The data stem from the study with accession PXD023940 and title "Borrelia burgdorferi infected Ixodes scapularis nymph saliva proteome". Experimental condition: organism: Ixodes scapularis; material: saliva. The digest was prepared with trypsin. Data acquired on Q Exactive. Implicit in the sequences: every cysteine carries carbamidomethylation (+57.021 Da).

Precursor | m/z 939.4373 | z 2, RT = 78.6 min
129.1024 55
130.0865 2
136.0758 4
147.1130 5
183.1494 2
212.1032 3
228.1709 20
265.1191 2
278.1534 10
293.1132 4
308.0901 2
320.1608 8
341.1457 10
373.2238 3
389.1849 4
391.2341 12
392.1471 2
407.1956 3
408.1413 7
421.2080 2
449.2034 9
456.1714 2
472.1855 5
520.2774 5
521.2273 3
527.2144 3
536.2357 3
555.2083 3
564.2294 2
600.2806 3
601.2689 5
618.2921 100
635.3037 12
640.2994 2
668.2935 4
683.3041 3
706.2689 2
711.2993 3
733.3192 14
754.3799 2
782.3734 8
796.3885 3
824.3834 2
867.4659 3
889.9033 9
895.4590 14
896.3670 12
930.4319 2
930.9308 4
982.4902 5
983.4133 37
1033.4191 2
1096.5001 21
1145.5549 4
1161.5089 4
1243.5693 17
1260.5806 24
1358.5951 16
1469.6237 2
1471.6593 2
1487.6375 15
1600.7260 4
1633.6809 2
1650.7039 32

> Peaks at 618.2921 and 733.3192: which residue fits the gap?
With a residue mass of 115.0269, aspartate (D) matches the gap of 115.0271.

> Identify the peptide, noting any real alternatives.
VKYEDFLSYDPNEMK
Posterior probability: 0.99

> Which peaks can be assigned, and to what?
m/z 147.1130: y1 +K
m/z 278.1534: y2 +M
m/z 407.1956: y3 +E
m/z 618.2921: y5 +PN
m/z 733.3192: y6 +D
m/z 983.4133: y8 +SY
m/z 1096.5001: y9 +L
m/z 1243.5693: y10 +F
m/z 1358.5951: y11 +D
m/z 1487.6375: y12 +E
m/z 1650.7039: y13 +Y
m/z 889.9033: y14^2 +K
m/z 228.1709: b2 +VK
m/z 391.2341: b3 +Y
m/z 520.2774: b4 +E
m/z 635.3037: b5 +D
m/z 782.3734: b6 +F
m/z 895.4590: b7 +L
m/z 982.4902: b8 +S
m/z 1145.5549: b9 +Y
m/z 1260.5806: b10 +D
m/z 1600.7260: b13 +PNE
m/z 129.1024: y1-H2O
m/z 130.0865: y1-NH3
m/z 389.1849: y3-H2O
m/z 600.2806: y5-H2O
m/z 601.2689: y5-NH3
m/z 1469.6237: y12-H2O
m/z 1633.6809: y13-NH3
m/z 373.2238: b3-H2O
m/z 754.3799: a6
m/z 867.4659: a7
m/z 930.4319: prec-H2O^2
m/z 930.9308: prec-NH3^2
m/z 212.1032: internal-PN
m/z 265.1191: internal-YE-CO
m/z 293.1132: internal-YE
m/z 341.1457: internal-PNE
m/z 392.1471: internal-EDF
m/z 408.1413: internal-YED
m/z 421.2080: internal-KYE
m/z 456.1714: internal-DPNE
m/z 472.1855: internal-PNEM
m/z 536.2357: internal-KYED
m/z 555.2083: internal-YEDF
m/z 136.0758: imm(Y)

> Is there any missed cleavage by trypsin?
Count: 1. Location: after K2.